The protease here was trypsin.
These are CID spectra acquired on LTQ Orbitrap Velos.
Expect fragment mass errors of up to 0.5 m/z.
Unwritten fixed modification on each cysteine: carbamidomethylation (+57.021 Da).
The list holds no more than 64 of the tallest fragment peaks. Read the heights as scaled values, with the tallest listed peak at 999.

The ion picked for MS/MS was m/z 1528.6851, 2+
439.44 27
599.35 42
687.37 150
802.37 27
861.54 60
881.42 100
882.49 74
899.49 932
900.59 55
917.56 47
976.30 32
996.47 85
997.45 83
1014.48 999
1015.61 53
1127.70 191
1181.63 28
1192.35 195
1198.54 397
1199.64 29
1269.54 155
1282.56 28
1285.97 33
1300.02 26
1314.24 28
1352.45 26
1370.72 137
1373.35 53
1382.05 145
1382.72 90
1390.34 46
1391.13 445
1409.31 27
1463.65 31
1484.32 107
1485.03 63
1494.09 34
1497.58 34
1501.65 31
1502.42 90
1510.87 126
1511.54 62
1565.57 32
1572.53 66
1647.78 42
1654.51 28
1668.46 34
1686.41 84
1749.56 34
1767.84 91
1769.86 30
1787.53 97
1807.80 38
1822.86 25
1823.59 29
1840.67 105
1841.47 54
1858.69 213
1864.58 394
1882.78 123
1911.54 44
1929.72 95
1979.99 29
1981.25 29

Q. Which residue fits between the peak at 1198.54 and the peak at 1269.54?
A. A residue mass of 71.04, that of alanine (A), matches the observed gap of 71.00.

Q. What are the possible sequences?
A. FQPILDFDTDGCYNTAAIDPDGNTNPGK
Reliability: near certain

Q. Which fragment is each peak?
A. b(5) at 599.35, y(7) at 687.37, y(8) at 802.37, b(7) at 861.54, y(9)-H2O at 881.42, y(9) at 899.49, y(9) isotope at 900.59, b(8) at 976.30, y(10)-H2O at 996.47, y(10) at 1014.48, y(10) isotope at 1015.61, y(11) at 1127.70, b(10) at 1192.35, y(12) at 1198.54, y(12) isotope at 1199.64, y(13) at 1269.54, y(24)++ at 1285.97, y(14)-H2O at 1352.45, y(14) at 1370.72, y(26)-H2O++ at 1382.05, y(26)++ at 1391.13, y(15) at 1484.32, b(13) at 1572.53, y(16) at 1647.78, b(14) at 1686.41, b(15)-H2O at 1769.86, b(15) at 1787.53, y(17) at 1807.80, b(16)-H2O at 1840.67, b(16)-H2O isotope at 1841.47, b(16) at 1858.69, y(18) at 1864.58, b(17) at 1929.72

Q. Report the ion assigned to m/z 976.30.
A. The peak at m/z 976.30 comes from b(8), that is, the first 8 residues (FQPILDFD), charge 1+.